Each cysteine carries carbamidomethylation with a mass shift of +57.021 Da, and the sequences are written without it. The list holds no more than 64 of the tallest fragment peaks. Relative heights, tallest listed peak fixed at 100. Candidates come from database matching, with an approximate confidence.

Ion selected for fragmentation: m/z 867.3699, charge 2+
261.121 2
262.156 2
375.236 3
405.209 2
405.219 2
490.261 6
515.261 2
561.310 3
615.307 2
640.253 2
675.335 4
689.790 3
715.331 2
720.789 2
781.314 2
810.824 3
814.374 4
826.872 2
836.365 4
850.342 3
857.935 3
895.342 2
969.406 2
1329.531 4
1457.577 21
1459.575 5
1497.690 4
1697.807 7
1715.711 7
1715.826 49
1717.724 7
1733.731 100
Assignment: LYQNMDM(+15.99)M(+15.99)NADISR (0.35); or LYQNM(+15.99)DMM(+15.99)NADISR (0.35); or LYQNM(+15.99)DM(+15.99)MNADISR (0.25)
Same sequence; the site is what is uncertain.
Source protein: Cyanophage baseplate Pam3 plug gp18 domain-containing protein (A0A6M4B9Y7); Residues: 27-40; Precursor neutral mass: 1732.725 Da
Explained peaks, assuming the first:
y2	262.16
y3	375.24
b3	405.21
y4	490.26
y6	675.34
y12-NH3++	720.79
y13++	810.82
b7-NH3	895.34
y8	969.41
y11	1329.53
y12	1457.58
precursor	1733.73

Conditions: Proteins were digested with trypsin. Source instrument: timsTOF HT.